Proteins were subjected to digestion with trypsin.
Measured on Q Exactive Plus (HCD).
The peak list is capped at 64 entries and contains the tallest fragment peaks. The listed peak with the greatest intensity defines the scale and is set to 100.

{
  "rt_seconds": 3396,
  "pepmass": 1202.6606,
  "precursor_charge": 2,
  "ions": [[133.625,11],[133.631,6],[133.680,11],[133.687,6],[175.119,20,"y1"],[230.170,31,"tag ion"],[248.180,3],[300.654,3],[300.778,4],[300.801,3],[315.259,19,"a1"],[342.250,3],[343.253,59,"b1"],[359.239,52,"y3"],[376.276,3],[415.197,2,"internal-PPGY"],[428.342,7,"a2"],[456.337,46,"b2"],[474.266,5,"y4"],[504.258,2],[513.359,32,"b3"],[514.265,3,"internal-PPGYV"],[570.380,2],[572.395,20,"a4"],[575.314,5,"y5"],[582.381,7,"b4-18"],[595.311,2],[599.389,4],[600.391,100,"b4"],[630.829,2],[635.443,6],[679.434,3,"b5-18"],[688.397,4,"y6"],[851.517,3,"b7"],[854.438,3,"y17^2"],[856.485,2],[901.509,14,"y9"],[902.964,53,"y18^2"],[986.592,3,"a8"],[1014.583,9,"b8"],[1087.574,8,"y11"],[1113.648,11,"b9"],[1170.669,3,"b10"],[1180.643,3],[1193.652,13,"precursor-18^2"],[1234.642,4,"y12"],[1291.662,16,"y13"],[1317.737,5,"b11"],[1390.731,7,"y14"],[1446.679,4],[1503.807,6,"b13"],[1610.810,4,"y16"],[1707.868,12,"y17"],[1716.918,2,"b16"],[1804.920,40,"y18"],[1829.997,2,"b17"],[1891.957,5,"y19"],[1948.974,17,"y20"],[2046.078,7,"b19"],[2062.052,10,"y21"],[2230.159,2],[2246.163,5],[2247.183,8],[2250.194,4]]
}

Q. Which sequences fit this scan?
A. [TMT6plex]-LIGSPPGYVGFGEGGVLTDALR - 99%

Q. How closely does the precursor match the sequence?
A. By calculation the m/z is 1202.6573, which means an error of +2.7 ppm.